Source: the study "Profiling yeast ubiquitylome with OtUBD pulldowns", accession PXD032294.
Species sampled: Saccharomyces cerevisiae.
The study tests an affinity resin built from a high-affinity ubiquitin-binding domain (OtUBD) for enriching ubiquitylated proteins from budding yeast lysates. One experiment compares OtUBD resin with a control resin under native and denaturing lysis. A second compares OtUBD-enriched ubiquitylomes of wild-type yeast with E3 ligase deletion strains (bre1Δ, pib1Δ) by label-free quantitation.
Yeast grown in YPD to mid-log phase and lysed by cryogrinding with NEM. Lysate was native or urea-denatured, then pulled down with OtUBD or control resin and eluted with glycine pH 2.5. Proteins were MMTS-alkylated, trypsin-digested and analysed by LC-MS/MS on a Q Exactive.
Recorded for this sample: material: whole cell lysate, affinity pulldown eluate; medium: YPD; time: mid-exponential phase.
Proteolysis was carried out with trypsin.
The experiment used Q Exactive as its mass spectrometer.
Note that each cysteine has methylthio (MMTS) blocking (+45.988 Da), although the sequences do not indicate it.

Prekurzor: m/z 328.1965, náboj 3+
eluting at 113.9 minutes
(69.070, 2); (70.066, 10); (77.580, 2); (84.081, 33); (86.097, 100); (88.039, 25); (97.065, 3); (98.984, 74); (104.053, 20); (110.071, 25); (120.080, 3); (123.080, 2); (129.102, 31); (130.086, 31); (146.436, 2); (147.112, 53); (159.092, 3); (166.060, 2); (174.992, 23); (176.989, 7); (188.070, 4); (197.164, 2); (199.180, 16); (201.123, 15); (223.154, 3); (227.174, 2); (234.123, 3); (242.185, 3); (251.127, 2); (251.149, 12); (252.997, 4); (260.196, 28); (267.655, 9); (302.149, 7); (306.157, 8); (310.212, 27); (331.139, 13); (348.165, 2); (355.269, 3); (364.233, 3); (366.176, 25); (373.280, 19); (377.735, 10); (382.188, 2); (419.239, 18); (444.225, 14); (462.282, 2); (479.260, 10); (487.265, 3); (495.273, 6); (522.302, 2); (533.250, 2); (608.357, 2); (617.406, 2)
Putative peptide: DLHLMLIK
ID confidence: 0.99
Runners-up: none in contention
Modified residues: none
Chemical formula: C45H79N11O11S
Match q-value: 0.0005
Source protein: tRNA (guanosine(18)-2'-O)-methyltransferase (TRM3, Q07527)
Residues: 834-841
Stretches of unproven order: D1-L2
Fragment assignments: 84.081 = imm(K-NH3), 86.097 = imm(L/I), 88.039 = a1, 104.053 = imm(M), 110.071 = imm(H), 129.102 = y1-H2O, 130.086 = y1-NH3, 147.112 = y1, 199.180 = internal LI-CO, 201.123 = a2, 223.154 = internal LH-CO, 227.174 = internal LI, 242.185 = y2-H2O, 251.149 = internal LH, 260.196 = y2, 348.165 = b3-H2O, 355.269 = y3-H2O, 364.233 = internal LHL, 366.176 = b3, 373.280 = y3, 377.735 = y6++, 382.188 = internal HLM, 479.260 = b4, 495.273 = internal LHLM, 617.406 = y5